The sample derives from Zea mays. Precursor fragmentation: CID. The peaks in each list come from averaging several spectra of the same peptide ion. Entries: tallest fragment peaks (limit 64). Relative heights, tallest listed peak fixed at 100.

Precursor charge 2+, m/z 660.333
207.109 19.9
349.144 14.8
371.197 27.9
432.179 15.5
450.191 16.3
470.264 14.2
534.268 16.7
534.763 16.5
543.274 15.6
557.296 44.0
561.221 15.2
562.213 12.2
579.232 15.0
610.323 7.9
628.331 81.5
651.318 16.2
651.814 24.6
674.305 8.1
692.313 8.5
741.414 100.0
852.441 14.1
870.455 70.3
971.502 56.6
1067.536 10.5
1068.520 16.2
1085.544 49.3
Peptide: SFNTELASVHSK (0.99)
Mods: none
Calculated monoisotopic mass: 1318.6517 Da
Bond coverage: 8 of 11
Order taken from the database: S1-F2, H10-K12
Identified fragments:
207.109 19.9 = a2
349.144 14.8 = b3
371.197 27.9 = y3
432.179 15.5 = b4-H2O
450.191 16.3 = b4
470.264 14.2 = y4
534.268 16.7 = y10-H2O^2+
534.763 16.5 = y10-H2O^2+ isotope
543.274 15.6 = y10^2+
557.296 44.0 = y5
561.221 15.2 = b5-H2O
562.213 12.2 = ?
579.232 15.0 = b5
610.323 7.9 = y6-H2O
628.331 81.5 = y6
651.318 16.2 = prec-H2O^2+
651.814 24.6 = prec-NH3^2+
674.305 8.1 = b6-H2O
692.313 8.5 = b6
741.414 100.0 = y7
852.441 14.1 = y8-H2O
870.455 70.3 = y8
971.502 56.6 = y9
1067.536 10.5 = y10-H2O
1068.520 16.2 = ?
1085.544 49.3 = y10